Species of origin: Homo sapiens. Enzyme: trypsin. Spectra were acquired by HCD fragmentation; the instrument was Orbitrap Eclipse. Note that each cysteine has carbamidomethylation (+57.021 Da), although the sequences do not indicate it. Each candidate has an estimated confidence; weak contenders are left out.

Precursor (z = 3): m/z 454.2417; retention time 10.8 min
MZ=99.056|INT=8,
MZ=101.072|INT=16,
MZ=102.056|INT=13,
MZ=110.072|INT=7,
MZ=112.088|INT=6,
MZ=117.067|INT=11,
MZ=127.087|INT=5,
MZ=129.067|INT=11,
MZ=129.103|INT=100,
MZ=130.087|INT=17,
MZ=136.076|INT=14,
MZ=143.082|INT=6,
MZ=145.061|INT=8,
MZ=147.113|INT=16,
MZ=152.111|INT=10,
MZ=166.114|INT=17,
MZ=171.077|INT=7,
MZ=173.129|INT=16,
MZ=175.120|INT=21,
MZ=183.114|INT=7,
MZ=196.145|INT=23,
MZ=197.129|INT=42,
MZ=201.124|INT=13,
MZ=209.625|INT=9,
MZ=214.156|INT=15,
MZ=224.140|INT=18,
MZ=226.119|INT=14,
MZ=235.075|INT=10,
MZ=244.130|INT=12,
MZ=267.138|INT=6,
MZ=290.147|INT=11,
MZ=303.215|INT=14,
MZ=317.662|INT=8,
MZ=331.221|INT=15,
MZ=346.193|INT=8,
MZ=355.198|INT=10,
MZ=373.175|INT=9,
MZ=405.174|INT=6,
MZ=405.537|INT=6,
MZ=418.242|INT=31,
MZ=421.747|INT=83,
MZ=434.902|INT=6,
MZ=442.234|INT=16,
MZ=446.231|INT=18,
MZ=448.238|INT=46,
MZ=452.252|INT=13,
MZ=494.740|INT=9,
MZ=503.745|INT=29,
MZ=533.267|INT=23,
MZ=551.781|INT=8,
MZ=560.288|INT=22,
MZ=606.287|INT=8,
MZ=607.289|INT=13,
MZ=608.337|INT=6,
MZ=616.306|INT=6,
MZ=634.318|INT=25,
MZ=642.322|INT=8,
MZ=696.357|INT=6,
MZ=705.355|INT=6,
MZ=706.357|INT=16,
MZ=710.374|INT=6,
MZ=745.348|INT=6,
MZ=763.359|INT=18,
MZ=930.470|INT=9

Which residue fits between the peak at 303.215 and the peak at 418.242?
It works out to 115.027, which fits aspartate (D) (residue mass 115.027).

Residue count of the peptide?
Residues: 11.

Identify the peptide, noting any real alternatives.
{"QLIDKETN(+0.98)DRK": 0.99}

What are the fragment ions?
147.113,y1
303.215,y2
152.111,y2(2+)
418.242,y3
209.625,y3(2+)
533.267,y4
267.138,y4(2+)
634.318,y5
317.662,y5(2+)
763.359,y6
446.231,y7(2+)
503.745,y8(2+)
560.288,y9(2+)
129.103,y1-H2O
130.087,y1-NH3
616.306,y5-H2O
745.348,y6-H2O
373.175,y6-H2O(2+)
494.740,y8-H2O(2+)
224.140,b2-H2O
452.252,b4-H2O
710.374,b6-NH3
355.198,b6-H2O(2+)
101.072,a1
214.156,a2
448.238,precursor-H2O(3+)
244.130,DK internal
102.056,Imm-E
112.088,Imm-R-NH3

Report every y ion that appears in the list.
y1, y2, y3, y4, y5, y6, y7, y8 and y9.

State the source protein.
Desmoplakin (DSP, P15924), residues 1488 to 1498.

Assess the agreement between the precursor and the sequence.
The mass error is +2.8 ppm, as the calculated m/z is 454.2404.